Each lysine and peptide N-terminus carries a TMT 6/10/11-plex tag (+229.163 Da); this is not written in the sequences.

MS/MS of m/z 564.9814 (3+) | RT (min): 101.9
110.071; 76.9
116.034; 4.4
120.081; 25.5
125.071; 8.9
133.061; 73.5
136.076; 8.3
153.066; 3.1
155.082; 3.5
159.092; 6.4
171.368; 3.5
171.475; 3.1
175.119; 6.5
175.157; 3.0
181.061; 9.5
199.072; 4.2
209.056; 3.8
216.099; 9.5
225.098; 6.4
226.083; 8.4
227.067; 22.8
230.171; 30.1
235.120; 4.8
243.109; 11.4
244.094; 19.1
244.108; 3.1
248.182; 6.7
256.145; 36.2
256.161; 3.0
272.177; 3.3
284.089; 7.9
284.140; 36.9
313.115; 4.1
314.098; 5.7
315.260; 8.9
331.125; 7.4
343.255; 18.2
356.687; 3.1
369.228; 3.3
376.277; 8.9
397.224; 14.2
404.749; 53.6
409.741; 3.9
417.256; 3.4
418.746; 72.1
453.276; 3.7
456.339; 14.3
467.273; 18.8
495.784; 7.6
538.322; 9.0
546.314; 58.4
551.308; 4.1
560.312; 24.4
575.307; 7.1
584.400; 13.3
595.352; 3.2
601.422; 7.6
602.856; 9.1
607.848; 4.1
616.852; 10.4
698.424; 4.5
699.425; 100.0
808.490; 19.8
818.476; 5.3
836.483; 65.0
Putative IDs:
1) LLQDHPWLLSQN, probability 0.99
Modifications: only the fixed ones; Calculated mass: 1691.9198 Da; Precursor mass error: +1.5 ppm; Peptide ends: one end was not made by the enzyme; Residues the ladder does not order: L9-Q11
Marked peaks: b(4) = 699.43 | imm H = 110.07 | y(1) = 133.06 | b(5)(2+) = 418.75 | b(5) = 836.48 | PW internal = 284.14 | PW-CO internal = 256.15 | intact tag = 230.17 | b(7)(2+) = 560.31 | a(5) = 808.49 | y(2)-NH3 = 244.09 | b(6)(2+) = 467.27 | b(1) = 343.26 | b(2) = 456.34 | PWL internal = 397.22 | b(3) = 584.40 | y(2)-H2O = 243.11 | b(8)(2+) = 616.85 | SQ internal = 216.10 | a(1) = 315.26 | y(3)-NH3 = 331.13 | imm W = 159.09 | b(5)-H2O = 818.48 | HP internal = 235.12 | y(1)-NH3 = 116.03 | b(8)-H2O(2+) = 607.85 | b(7)-H2O(2+) = 551.31 | b(5)-H2O(2+) = 409.74

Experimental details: The sample derives from Homo sapiens. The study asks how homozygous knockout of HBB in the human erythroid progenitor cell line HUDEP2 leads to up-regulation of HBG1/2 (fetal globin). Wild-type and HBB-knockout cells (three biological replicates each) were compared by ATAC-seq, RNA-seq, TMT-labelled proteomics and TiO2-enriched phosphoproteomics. Sample details: strain: HUDEP2; material: cells; mixed conditions: wild type and HBB knockout. Enzyme used for proteolysis: trypsin. Instrument = LTQ Orbitrap; fragmentation = HCD.